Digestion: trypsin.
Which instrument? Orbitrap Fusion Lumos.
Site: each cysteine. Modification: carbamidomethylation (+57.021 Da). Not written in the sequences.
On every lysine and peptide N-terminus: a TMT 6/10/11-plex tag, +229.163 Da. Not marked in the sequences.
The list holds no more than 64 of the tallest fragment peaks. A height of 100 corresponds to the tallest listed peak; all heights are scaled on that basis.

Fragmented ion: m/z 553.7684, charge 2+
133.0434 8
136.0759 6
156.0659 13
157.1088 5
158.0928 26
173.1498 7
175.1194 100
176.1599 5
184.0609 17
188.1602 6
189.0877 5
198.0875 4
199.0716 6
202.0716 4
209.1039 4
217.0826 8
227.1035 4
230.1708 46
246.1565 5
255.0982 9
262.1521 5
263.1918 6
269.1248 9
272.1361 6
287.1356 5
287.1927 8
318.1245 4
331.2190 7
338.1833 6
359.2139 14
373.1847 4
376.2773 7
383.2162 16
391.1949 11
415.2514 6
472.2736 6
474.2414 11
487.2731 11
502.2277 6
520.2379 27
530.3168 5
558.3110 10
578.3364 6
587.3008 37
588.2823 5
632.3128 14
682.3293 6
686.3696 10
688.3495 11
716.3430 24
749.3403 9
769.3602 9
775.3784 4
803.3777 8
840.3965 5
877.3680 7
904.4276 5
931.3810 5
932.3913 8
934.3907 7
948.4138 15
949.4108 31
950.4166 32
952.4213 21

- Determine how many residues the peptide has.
  Its length is 8 residues.

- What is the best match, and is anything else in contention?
  GQGDESER - 99%

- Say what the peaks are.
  {"157.1088": "y(1)-18", "158.0928": "y(1)-17", "175.1194": "y(1)", "230.1708": "intact tag", "287.1356": "y(2)-17", "287.1927": "b(1)", "373.1847": "y(3)-18", "391.1949": "y(3)", "415.2514": "b(2)", "472.2736": "b(3)", "502.2277": "y(4)-18", "520.2379": "y(4)", "587.3008": "b(4)", "688.3495": "a(5)", "716.3430": "b(5)", "775.3784": "a(6)", "803.3777": "b(6)"}

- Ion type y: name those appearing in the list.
  y1, y3 and y4.

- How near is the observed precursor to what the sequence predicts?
  The calculated value is m/z 553.7674, and the resulting error is +1.8 ppm.